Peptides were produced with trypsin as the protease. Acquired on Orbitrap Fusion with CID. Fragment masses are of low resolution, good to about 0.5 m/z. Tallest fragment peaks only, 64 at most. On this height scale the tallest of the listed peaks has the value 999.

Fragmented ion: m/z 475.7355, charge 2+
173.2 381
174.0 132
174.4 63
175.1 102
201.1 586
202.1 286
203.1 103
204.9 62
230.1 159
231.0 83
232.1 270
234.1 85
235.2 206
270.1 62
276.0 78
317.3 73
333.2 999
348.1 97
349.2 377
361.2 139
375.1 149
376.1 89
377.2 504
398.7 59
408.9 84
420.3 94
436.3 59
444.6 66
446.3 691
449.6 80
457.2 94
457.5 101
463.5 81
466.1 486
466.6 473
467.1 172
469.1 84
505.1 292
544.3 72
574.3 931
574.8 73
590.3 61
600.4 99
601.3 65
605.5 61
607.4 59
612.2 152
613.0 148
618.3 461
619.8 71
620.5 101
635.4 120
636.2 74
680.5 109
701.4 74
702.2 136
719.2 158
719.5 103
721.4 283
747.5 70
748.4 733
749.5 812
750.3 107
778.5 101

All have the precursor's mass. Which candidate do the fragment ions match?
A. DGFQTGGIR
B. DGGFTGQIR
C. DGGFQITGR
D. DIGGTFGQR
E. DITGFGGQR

(C)

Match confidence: firm, 99%
Identified fragments: 173.2 = b2 | 175.1 = y1 | 230.1 = b3 | 232.1 = y2 | 333.2 = y3 | 361.2 = y6++ | 377.2 = b4 | 446.3 = y4 | 466.6 = p-H2O++ | 505.1 = b5 | 574.3 = y5 | 590.3 = a6 | 600.4 = b6-H2O | 618.3 = b6 | 701.4 = b7-H2O | 702.2 = b7-NH3 | 719.2 = b7 | 721.4 = y6 | 778.5 = y7